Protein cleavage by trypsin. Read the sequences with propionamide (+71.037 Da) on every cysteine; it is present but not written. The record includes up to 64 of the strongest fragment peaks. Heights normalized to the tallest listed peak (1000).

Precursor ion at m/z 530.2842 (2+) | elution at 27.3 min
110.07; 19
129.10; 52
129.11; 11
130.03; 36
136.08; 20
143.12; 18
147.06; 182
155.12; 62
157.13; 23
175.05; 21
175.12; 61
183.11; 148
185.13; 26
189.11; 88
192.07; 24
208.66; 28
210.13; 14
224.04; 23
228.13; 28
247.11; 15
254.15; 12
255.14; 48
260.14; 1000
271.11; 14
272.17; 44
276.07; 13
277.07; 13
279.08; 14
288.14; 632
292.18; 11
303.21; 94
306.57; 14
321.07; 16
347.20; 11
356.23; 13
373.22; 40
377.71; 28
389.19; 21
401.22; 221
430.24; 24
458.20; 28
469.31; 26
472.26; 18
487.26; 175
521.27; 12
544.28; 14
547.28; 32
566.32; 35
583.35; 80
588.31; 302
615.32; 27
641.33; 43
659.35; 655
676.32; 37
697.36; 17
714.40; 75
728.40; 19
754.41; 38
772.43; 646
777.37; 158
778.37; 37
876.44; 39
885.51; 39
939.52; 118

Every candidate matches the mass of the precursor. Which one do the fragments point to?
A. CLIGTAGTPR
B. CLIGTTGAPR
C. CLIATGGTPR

Answer: C
Matches among the b and y ions: 9 for A, 7 for B and 11 for C.

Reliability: 0.99
Matched peaks:
| m/z | ion |
|---|---|
| 147.06 | a1 |
| 157.13 | internal IA-CO |
| 175.12 | y1 |
| 185.13 | internal IA |
| 255.14 | y2-NH3 |
| 260.14 | a2 |
| 272.17 | y2 |
| 288.14 | b2 |
| 377.71 | y8-H2O 2+ |
| 401.22 | b3 |
| 430.24 | y4 |
| 472.26 | b4 |
| 487.26 | y5 |
| 521.27 | precursor-H2O 2+ |
| 588.31 | y6 |
| 641.33 | y7-H2O |
| 659.35 | y7 |
| 754.41 | y8-H2O |
| 772.43 | y8 |
| 885.51 | y9 |
Likely also present: KGVAINMVTEEDKR (3+, m/z 530.61): y2 303.21, b5 469.31, y4 547.28, b6 583.35, y5 676.32, b7 714.40, y6 777.37, y7 876.44